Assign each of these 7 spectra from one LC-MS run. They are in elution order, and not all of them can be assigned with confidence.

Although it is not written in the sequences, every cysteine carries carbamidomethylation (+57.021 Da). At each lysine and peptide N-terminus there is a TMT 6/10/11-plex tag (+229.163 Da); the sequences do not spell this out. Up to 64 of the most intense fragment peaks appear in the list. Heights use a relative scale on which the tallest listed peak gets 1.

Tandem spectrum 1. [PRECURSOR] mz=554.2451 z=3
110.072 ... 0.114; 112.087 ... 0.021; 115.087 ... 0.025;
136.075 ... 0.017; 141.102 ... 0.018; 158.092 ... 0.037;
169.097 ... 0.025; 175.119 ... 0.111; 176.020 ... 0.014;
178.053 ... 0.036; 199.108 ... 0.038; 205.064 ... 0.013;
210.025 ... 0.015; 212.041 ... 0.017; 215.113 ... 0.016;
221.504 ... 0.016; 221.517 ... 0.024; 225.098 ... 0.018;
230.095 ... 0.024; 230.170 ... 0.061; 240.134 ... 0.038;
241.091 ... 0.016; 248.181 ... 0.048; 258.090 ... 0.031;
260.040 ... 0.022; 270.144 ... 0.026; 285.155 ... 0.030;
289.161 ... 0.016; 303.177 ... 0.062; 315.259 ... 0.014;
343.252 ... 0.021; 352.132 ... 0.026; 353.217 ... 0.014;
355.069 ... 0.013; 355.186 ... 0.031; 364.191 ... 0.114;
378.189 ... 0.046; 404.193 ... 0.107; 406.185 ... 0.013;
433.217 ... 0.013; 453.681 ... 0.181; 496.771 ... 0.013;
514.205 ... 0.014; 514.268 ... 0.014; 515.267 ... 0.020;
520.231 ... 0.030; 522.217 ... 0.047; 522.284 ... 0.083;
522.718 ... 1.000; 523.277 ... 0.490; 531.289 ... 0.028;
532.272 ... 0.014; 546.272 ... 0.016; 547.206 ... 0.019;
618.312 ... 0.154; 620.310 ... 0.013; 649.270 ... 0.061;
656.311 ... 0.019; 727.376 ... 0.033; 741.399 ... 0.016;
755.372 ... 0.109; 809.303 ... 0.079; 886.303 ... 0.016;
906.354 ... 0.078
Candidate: ICDHPCENACR
Match confidence: confident, 99%
Modified residues: only the fixed ones
Explained intensity: 30%
Neutral mass: 1659.713 Da
Residues the ladder does not order: C2-D3, A9-C10
Assigned peaks: y1 at 175.119, y3 at 406.185, y4 at 520.231, y5 at 649.270, y6 at 809.303, y7 at 906.354, y7++ at 453.681, b1 at 343.252, b3 at 618.312, b4 at 755.372, b4++ at 378.189, y1-NH3 at 158.092, a1 at 315.259, a4 at 727.376, immonium H at 110.072, immonium R-NH3 at 112.087, whole tag at 230.170

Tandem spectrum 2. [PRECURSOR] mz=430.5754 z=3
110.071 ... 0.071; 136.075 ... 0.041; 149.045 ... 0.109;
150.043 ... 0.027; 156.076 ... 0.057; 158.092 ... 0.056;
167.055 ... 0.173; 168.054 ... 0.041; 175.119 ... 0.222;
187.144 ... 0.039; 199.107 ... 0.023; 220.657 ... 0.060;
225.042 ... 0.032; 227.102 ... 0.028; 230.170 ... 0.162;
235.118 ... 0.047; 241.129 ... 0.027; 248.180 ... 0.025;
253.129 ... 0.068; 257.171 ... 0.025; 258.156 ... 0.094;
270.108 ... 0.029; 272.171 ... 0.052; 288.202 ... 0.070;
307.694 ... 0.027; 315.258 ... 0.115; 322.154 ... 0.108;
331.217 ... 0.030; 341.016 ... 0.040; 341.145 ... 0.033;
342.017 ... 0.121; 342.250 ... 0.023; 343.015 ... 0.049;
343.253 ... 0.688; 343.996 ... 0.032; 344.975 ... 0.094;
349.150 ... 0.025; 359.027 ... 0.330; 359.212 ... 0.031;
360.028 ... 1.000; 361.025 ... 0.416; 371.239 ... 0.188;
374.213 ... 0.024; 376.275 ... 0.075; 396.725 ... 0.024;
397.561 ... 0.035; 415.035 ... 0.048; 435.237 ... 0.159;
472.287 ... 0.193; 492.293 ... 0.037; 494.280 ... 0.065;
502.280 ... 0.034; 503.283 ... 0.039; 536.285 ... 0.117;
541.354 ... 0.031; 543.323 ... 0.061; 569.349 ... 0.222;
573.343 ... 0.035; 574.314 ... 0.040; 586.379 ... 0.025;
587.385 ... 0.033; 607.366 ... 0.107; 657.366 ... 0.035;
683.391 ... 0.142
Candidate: IPENATIM(ox)R
Match confidence: confident, 99%
Modified residues: oxidation on M8
Explained intensity: 41%
Neutral mass: 1288.704 Da
Residues the ladder does not order: P2-E3
Assigned peaks: y1 at 175.119, y2 at 322.154, y3 at 435.237, y4 at 536.285, y6+++ at 241.129, b1 at 343.253, b3 at 569.349, b4 at 683.391, y1-NH3 at 158.092, y2-CH4SO at 258.156, y3-CH4SO at 371.239, y4-CH4SO at 472.287, y5-CH4SO at 543.323, y6-CH4SO at 657.366, a1 at 315.258, a3 at 541.354, internal PEN at 341.145, whole tag at 230.170

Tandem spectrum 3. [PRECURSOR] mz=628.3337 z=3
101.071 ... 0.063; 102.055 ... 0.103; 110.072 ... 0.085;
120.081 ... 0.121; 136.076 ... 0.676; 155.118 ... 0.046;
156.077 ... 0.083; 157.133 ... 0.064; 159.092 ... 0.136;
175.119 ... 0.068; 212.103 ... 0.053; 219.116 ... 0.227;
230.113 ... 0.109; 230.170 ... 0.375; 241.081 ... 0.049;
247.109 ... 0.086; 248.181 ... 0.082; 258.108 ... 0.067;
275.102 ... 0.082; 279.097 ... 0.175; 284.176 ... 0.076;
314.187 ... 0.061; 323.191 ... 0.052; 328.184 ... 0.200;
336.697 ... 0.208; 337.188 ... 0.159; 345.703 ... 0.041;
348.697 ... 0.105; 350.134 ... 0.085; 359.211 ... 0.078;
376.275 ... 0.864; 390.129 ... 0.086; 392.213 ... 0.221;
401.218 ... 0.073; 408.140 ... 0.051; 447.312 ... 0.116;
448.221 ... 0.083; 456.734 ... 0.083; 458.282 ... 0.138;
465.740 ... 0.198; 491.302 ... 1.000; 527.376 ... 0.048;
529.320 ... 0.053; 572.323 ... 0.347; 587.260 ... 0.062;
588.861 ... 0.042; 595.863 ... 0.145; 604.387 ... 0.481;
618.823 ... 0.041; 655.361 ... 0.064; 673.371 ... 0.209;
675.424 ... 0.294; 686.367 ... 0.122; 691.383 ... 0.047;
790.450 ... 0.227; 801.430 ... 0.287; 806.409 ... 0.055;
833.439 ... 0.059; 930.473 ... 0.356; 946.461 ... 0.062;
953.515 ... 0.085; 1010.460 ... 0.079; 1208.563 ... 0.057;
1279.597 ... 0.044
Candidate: EVNTQEYDALDK
Match confidence: confident, 99%
Modified residues: only the fixed ones
Explained intensity: 64%
Neutral mass: 1881.979 Da
Residues the ladder does not order: none
Assigned peaks: y1 at 376.275, y2 at 491.302, y3 at 604.387, y4 at 675.424, y5 at 790.450, y6 at 953.515, b1 at 359.211, b2 at 458.282, b3 at 572.323, b4 at 673.371, b5 at 801.430, b6 at 930.473, b8 at 1208.563, b9 at 1279.597, b4-H2O at 655.361, internal TQ-H2O at 212.103, internal TQ at 230.113, internal QE at 258.108, internal YD at 279.097, internal YDA at 350.134, internal EYD-H2O at 390.129, internal EYD at 408.140, immonium Q at 101.071, immonium E at 102.055, immonium Y at 136.076, whole tag at 230.170
Likely interfering peptide: NNVEFM(ox)VDDEAK (3+, m/z 628.99): y2 at 447.312, b4 at 686.367, y4 at 691.383, y5 at 806.409, b5 at 833.439

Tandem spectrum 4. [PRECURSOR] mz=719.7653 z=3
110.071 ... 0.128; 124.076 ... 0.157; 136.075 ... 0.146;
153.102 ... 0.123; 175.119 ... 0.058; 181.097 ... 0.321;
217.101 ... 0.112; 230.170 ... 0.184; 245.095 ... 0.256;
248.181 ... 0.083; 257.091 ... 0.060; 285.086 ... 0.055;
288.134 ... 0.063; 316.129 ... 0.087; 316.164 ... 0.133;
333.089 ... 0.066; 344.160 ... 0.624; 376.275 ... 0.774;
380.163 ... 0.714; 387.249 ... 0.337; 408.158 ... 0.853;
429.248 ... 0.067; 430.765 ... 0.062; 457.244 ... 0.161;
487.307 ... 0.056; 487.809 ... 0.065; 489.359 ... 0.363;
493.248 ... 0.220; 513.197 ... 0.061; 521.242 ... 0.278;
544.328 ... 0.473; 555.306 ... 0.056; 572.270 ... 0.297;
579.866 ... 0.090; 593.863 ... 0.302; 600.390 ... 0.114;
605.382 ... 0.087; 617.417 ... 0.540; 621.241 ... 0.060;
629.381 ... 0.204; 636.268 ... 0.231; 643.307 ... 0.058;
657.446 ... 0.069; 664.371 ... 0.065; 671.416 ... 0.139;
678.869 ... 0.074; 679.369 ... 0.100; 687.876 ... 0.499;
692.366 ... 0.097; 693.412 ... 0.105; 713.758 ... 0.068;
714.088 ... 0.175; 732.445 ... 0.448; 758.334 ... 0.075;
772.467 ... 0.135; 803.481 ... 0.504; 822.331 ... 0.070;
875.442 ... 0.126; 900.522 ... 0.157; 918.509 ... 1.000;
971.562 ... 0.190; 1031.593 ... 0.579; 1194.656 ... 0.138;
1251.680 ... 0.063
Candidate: KADSLNVAQTGALVVGR
Match confidence: confident, 99%
Modified residues: only the fixed ones
Explained intensity: 19%
Neutral mass: 2156.274 Da
Residues the ladder does not order: K1-D3, G11-G16
Assigned peaks: y1 at 175.119, y7 at 671.416, y8 at 772.467, y9 at 900.522, y10 at 971.562, b3++ at 387.249, b4++ at 430.765, b5++ at 487.307, b6++ at 544.328, b7++ at 593.863, b8++ at 629.381, b9++ at 693.412, precursor-H2O+++ at 713.758, precursor-NH3+++ at 714.088, whole tag at 230.170, b5++ isotope at 487.809

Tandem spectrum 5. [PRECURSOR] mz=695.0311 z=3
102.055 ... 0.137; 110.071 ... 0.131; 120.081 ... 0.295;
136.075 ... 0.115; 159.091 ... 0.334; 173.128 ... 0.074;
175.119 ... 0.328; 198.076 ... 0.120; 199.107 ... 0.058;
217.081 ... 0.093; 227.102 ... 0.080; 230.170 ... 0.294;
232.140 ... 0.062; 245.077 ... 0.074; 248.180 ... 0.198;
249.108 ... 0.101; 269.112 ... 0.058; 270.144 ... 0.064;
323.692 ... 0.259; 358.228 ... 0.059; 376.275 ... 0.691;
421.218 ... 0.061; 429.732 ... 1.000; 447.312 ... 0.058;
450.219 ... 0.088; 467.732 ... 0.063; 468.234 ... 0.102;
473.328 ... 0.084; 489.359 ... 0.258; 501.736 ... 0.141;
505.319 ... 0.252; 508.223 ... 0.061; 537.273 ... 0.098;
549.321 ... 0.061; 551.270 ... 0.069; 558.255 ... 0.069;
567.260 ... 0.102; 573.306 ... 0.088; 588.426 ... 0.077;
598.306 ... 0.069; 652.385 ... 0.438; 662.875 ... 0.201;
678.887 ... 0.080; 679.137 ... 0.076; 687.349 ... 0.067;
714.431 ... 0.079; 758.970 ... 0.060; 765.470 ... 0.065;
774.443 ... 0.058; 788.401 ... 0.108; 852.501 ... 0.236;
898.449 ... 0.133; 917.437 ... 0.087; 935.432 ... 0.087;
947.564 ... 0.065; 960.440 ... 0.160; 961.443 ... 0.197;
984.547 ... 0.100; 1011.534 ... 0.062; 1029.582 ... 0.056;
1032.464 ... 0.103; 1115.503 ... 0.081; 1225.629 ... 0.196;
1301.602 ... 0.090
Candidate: QFTYEIVDPDRAPFR
Match confidence: probable, 90%
Modified residues: only the fixed ones
Explained intensity: 34%
Neutral mass: 2082.071 Da
Residues the ladder does not order: F2-E5, V7-D8, P9-D10, R11-F14
Assigned peaks: y1 at 175.119, y5++ at 323.692, y7++ at 429.732, b1 at 358.228, b5 at 898.449, b6 at 1011.534, b8 at 1225.629, y7-NH3++ at 421.218, b11-H2O++ at 788.401, internal PDRAP at 537.273, immonium E at 102.055, immonium F at 120.081, immonium Y at 136.075, whole tag at 230.170

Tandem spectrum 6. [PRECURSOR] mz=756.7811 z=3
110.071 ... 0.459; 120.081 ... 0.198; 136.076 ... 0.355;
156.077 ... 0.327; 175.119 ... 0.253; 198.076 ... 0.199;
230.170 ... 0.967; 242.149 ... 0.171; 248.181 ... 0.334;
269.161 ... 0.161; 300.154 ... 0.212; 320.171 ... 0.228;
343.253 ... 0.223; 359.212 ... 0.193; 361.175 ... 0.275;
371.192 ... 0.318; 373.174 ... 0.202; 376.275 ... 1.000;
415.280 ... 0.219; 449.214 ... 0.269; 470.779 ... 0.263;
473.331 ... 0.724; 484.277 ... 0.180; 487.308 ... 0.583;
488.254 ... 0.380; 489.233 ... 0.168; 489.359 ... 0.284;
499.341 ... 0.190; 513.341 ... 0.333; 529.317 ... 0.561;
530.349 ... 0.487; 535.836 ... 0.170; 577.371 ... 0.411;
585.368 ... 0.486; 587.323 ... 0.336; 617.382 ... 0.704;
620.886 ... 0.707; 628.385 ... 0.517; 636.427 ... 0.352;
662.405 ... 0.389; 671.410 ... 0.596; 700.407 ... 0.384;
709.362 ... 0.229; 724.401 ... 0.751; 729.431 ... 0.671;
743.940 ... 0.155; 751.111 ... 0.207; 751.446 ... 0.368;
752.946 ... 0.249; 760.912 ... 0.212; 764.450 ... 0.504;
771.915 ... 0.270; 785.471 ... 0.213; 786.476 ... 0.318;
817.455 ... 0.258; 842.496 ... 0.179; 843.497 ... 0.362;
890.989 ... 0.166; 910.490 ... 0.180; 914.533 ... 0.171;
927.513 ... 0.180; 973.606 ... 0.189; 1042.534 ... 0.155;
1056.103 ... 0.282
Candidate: DKTGLPVATYFSGPK
Match confidence: confident, 99%
Modified residues: only the fixed ones
Explained intensity: 43%
Neutral mass: 2267.321 Da
Residues the ladder does not order: D1-L5
Assigned peaks: y1 at 376.275, y2 at 473.331, y3 at 530.349, y4 at 617.382, y5 at 764.450, y6 at 927.513, b5 at 973.606, b5++ at 487.308, b6++ at 535.836, b7++ at 585.368, b8++ at 620.886, b9++ at 671.410, b10++ at 752.946, y6-NH3 at 910.490, b3-NH3 at 786.476, b4-NH3 at 843.497, b9-H2O++ at 662.405, b10-H2O++ at 743.940, immonium F at 120.081, immonium Y at 136.076, whole tag at 230.170

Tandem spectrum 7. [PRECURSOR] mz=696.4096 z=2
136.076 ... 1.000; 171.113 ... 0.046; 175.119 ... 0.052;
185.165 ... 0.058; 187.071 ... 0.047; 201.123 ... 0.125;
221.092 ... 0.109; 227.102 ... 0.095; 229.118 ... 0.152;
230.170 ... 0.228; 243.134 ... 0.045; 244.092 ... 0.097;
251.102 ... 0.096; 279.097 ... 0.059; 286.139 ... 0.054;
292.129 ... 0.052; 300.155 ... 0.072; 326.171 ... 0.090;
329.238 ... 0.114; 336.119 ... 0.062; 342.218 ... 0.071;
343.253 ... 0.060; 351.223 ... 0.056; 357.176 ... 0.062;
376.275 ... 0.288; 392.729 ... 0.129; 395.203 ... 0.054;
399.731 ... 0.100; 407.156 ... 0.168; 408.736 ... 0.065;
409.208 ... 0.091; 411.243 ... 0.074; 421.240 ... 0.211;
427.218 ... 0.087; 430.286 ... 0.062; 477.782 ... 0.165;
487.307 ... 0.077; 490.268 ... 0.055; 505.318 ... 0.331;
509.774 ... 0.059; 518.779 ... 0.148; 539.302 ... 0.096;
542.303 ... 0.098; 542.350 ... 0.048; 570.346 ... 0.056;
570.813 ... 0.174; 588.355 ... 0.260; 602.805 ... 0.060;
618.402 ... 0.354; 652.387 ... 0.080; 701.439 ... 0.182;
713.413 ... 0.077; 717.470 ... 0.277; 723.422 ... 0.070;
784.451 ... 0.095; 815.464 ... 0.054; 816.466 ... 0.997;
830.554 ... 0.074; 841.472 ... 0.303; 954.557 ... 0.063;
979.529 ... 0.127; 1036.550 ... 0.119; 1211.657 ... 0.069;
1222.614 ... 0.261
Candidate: LAVIELEGYR
Match confidence: possible, 55%
Not ruled out: something else (possible, 45%)
Neutral mass: 1390.805 Da
Assigned peaks: y1 at 175.119, y3 at 395.203, b1 at 343.253, immonium Y at 136.076, whole tag at 230.170

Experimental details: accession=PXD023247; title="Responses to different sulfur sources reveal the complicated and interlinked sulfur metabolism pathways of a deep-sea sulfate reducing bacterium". Species: Oceanidesulfovibrio marinus. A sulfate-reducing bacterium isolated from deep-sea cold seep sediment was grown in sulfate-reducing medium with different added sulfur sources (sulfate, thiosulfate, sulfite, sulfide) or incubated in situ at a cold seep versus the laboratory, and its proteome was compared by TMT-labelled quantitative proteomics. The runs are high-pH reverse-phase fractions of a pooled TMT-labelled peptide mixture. The sample: run type: fraction series; strain: CS1; material: cells. Cleaved with trypsin. How were the spectra acquired? On Q Exactive Plus, using HCD.